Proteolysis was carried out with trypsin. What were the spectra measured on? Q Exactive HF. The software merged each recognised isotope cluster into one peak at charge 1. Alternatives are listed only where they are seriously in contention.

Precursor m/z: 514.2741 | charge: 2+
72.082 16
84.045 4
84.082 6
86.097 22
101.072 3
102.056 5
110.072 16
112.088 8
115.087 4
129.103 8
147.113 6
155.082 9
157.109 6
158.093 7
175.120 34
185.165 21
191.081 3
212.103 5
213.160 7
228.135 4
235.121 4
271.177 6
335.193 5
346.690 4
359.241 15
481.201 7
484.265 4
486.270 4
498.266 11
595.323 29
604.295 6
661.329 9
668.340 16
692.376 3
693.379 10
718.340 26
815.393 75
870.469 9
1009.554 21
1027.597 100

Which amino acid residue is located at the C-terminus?
Lysine [K].

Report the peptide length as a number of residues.
11 residues in total.

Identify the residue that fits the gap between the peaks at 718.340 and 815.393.
Observed 97.053, residue mass 97.053, matched to proline (P).

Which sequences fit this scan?
VLPGGPGDTSK
Est. probability: 99%
Could also be: n/a

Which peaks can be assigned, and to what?
y1 at 147.11, y3 at 335.19, y6 at 604.30, y8 at 718.34, y9 at 815.39, b2 at 213.16, y1-H2O at 129.10, a2 at 185.17, internal-PGG at 212.10, imm. V at 72.08, imm. K-NH3 at 84.08, imm. L/I at 86.10

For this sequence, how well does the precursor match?
Calculated m/z: 514.2746; error: -0.9 ppm.